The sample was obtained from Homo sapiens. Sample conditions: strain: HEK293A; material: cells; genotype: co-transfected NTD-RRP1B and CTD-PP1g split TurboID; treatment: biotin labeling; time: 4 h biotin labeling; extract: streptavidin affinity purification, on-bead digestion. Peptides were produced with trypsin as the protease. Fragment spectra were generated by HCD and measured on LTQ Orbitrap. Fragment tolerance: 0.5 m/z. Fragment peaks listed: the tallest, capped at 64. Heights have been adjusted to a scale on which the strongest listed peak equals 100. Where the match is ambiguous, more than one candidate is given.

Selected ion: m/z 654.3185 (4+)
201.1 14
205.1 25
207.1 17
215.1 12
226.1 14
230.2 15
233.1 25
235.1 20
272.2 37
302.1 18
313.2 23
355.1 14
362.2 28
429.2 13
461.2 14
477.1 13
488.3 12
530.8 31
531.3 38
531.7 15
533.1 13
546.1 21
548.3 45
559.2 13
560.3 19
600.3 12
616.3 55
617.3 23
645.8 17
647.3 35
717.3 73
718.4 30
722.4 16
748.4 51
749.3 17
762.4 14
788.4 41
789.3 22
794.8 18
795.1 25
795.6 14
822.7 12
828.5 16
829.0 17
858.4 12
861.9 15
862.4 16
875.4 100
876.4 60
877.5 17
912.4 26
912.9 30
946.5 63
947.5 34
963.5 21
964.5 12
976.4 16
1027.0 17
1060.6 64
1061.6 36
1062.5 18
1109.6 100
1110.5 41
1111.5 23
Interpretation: MTSLETKTSDTETEPSKTVSTANR - 99%
Calculated monoisotopic mass: 2613.2440 Da; Protein match: Proliferation marker protein Ki-67 (MKI67, P46013); Position in protein: 851-874; Taxon: Homo sapiens; Neutral mass: 2613.245 Da
Peak identities: a2 = 205.1; b2-H2O = 215.1; b2 = 233.1; b3-H2O = 302.1; y4 = 461.2; y10(2+) = 530.8; y5 = 548.3; y12(2+) = 645.8; y6 = 647.3; y7 = 748.4; y7 M+1 = 749.3; y16(2+) = 861.9; b8-NH3 = 875.4; y8 = 876.4; y8 M+1 = 877.5; y17(2+) = 912.4; y9-NH3 = 946.5; y9-NH3 M+1 = 947.5; y9 = 963.5; y9 M+1 = 964.5; y19(2+) = 1027.0; y10 = 1060.6; y10 M+1 = 1061.6